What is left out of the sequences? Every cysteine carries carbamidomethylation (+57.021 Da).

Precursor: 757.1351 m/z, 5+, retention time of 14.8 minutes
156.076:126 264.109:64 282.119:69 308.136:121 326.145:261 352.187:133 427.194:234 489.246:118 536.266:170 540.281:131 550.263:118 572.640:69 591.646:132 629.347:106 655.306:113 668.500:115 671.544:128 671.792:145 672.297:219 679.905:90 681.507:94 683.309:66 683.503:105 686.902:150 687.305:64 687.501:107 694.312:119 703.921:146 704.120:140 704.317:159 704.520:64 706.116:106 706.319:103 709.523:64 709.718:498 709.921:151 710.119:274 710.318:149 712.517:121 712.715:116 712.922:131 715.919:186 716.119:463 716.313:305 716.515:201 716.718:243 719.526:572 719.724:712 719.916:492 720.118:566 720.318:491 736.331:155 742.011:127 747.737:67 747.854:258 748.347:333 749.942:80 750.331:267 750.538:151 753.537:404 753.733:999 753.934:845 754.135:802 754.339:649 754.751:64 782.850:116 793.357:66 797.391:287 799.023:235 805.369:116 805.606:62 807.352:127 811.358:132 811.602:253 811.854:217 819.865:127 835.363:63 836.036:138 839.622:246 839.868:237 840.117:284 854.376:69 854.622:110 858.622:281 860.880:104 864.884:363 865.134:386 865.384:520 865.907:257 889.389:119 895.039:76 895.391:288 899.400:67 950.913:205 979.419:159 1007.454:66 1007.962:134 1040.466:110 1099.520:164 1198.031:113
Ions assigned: 753.733: parent-NH3^5, 753.934: parent-NH3^5 M+1, 754.135: parent-NH3^5 M+2, 754.339: parent-NH3^5 M+3, 753.537: parent-H2O^5, 797.391: y(14)++, 326.145: b(3), 747.854: y(13)++, 799.023: y(22)+++, 427.194: b(4), 1099.520: b(10), 352.187: y(3), 540.281: b(5), 308.136: b(3)-H2O, 694.312: b(12)++, 489.246: y(4), 550.263: b(10)++, 655.306: b(6), 1198.031: y(22)++, 895.039: y(24)+++
Best match: STHTLDKCGVCQGDGSSCTHVTGNYRKGNN[Deamidated]HLGY, toss-up, 40%; or STHTLDKCGVCQGDGSSCTHVTGNYRKGN[Deamidated]NHLGY, long shot, 30%; or STHTLDKCGVCQGDGSSCTHVTGN[Deamidated]YRKGNNHLGY, long shot, 15%
The peaks do not settle the modification site.
Protein: ADAMTS-like protein 2 (Adamtsl2, Q7TSK7)
Residues: 196-229
Organism: Mus musculus

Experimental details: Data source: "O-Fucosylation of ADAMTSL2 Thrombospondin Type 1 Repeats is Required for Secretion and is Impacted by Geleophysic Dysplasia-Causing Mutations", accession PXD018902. Derived from Mus musculus. Sample details: strain: HEK293T (expression host); material: purified recombinant ADAMTSL2-Myc-6xHis protein. Digestion was done with chymotrypsin. Acquisition details: instrument Q Exactive, fragmentation HCD.